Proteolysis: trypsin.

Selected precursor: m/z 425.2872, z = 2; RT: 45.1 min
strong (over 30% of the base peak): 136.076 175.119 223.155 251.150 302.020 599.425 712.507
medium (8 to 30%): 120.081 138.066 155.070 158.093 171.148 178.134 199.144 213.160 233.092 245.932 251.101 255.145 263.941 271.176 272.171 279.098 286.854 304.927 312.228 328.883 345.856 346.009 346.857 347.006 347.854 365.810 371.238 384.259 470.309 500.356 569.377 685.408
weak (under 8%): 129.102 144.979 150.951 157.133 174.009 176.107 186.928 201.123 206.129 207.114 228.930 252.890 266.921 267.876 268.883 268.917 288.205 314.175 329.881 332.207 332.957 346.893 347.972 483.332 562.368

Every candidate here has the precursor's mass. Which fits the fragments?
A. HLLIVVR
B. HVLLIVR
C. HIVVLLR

C: HIVVLLR.

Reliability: almost certain
Peak annotations:
175.12 → y1
288.21 → y2
500.36 → y4
599.43 → y5
712.51 → y6
251.15 → b2
562.37 → b5
158.09 → y1-NH3
271.18 → y2-NH3
384.26 → y3-NH3
483.33 → y4-NH3
332.21 → b3-H2O
223.16 → a2
312.23 → int IVV